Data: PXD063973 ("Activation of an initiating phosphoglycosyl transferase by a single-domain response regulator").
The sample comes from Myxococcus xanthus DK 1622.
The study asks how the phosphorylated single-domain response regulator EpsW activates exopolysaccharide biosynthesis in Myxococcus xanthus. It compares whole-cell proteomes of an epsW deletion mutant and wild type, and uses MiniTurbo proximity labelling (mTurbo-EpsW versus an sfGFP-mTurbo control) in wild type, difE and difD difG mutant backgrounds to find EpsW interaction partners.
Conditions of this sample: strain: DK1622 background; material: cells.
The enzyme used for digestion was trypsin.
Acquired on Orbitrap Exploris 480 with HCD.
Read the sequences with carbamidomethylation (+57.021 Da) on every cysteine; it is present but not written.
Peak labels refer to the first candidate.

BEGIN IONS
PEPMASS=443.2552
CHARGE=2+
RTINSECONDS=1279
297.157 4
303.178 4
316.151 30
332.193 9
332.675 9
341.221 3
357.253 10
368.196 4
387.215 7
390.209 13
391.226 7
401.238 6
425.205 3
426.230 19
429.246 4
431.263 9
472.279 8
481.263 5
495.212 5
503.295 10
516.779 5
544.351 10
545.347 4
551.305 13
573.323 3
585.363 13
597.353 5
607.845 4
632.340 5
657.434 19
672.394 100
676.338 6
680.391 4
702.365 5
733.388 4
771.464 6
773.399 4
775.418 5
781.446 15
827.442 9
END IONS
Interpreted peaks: 357.253 = y3; 472.279 = y4; 585.363 = y5; 672.394 = y6; 771.464 = y7; 316.151 = int SLD
Candidate: NVSLDIPK, confident
Calculated mass: 884.4967 Da | Precursor error: -1.0 ppm | Precursor neutral mass: 884.496 Da | Order taken from the database: I6-K8
Probably mixed in: MRVPITELSGAR (3+), giving 303.178 = y3; 390.209 = y4; 503.295 = y5; 597.353 = b5; 632.340 = y6; 733.388 = y7; 827.442 = b7